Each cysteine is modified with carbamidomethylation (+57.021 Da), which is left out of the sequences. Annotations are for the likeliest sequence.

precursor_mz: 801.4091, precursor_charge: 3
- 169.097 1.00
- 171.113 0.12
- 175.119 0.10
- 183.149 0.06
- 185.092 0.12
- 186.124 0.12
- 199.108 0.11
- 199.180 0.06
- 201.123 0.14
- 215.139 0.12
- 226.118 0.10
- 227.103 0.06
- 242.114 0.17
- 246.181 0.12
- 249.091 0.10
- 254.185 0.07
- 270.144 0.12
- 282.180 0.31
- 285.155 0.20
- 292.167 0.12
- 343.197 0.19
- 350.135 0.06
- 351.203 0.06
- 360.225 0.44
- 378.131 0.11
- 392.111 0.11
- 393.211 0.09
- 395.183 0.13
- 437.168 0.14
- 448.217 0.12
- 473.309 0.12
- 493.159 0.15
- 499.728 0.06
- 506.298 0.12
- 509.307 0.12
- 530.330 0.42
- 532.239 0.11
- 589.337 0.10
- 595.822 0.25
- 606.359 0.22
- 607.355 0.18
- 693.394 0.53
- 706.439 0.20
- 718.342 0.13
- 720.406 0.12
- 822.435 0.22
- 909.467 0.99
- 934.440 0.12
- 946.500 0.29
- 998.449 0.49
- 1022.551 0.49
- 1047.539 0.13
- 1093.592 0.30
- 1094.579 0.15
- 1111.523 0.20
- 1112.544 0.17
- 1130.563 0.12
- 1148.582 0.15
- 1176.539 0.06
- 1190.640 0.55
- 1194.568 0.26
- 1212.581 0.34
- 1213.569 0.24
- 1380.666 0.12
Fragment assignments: 246.181 = y2 | 360.225 = y3 | 473.309 = y4 | 530.330 = y5 | 693.394 = y6 | 822.435 = y7 | 909.467 = y8 | 1022.551 = y9 | 1093.592 = y10 | 1190.640 = y11 | 595.822 = y11++ | 292.167 = b2 | 393.211 = b3 | 506.298 = b4 | 998.449 = b8 | 499.728 = b8++ | 1111.523 = b9 | 1212.581 = b10 | 1380.666 = b12 | 343.197 = y3-NH3 | 589.337 = b5-H2O | 1047.539 = b9-CH4SO | 1148.582 = b10-CH4SO | 1194.568 = b10-H2O | 169.097 = int(PA) | 171.113 = int(GI) | 199.108 = int(TP) | 201.123 = int(LS) | 215.139 = int(TL) | 249.091 = int(TM[+15.9949]) | 270.144 = int(TPA) | 282.180 = int(PAL) | 285.155 = int(GIN) | 350.135 = int(EYG) | 378.131 = int(TM[+15.9949]E) | 392.111 = int(M[+15.9949]ED) | 437.168 = int(SEYG) | 448.217 = int(YGIN) | 493.159 = int(TM[+15.9949]ED)
Potential peptides:
1. KYTLTM[+15.9949]EDLTPALSEYGINVK: secure
Modifications: oxidation on M6
Calculated mass: 2401.2087 Da
Mass error: -1.3 ppm
Explained intensity: 75%
Backbone bonds with an ion: 15 of 20
Source protein: Transcription initiation factor TFIID subunit 10 (TAF10, Q12962)
Protein positions: 192-212
Order taken from the database: K1-Y2, T5-D8, V20-K21

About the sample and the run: Origin (species): Homo sapiens. Sample conditions: strain: Flp-In T-REx HEK293; material: cell lysate; genotype: stable expression of EGFP-CALCOCO1; treatment: bait: EGFP-CALCOCO1; extract: GFP immunoprecipitate. The proteins were cleaved with trypsin. Precursors were fragmented using HCD; instrument: Q Exactive.